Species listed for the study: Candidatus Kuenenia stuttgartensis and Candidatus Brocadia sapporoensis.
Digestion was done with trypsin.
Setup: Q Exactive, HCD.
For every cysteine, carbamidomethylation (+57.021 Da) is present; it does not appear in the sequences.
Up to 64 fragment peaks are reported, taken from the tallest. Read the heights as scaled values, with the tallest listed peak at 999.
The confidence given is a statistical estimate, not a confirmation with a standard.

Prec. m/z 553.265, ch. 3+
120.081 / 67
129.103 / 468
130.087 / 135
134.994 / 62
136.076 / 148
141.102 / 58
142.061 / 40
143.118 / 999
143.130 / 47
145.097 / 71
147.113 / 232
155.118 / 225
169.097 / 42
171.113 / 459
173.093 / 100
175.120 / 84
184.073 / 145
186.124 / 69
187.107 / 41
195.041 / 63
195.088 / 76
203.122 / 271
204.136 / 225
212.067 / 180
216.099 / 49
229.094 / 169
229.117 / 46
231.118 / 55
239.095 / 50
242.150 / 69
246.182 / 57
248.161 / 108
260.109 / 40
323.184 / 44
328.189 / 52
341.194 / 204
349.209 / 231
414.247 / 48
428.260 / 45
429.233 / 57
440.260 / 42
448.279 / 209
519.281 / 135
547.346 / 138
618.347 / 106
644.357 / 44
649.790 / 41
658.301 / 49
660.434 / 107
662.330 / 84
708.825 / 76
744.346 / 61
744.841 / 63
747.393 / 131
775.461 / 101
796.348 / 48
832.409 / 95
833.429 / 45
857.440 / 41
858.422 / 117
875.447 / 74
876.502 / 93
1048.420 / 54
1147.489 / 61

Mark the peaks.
{"y1+ +K": 147.113, "y2+ +G": 204.136, "y3+ +H": 341.194, "y4+ +V": 440.260, "y6+ +GF": 644.357, "y8+ +GM": 832.409, "y13++": 658.301, "y14++ +T": 708.825, "y15++ +A": 744.346, "b2+ +AV": 171.113, "b3+ +A": 242.150, "y1-H2O+": 129.103, "y1-NH3+": 130.087, "y2-H2O+": 186.124, "y2-NH3+": 187.107, "y3-H2O+": 323.184, "y13-NH3++": 649.790, "a2+": 143.118, "imm. F": 120.081, "y15++ isotope": 744.841}

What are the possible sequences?
AVATSGSDHGMGFVHGK (secure)

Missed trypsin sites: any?
None.

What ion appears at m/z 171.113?
m/z: 171.113 | Ion: b2+ | Description: the first 2 residues (AV), charge 1+

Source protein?
PpiC domain-containing protein (kuste3099, Q1Q1H0, Kuenenia stuttgartiensis), residues 119 to 135; it is shared, with other genes numbering 1.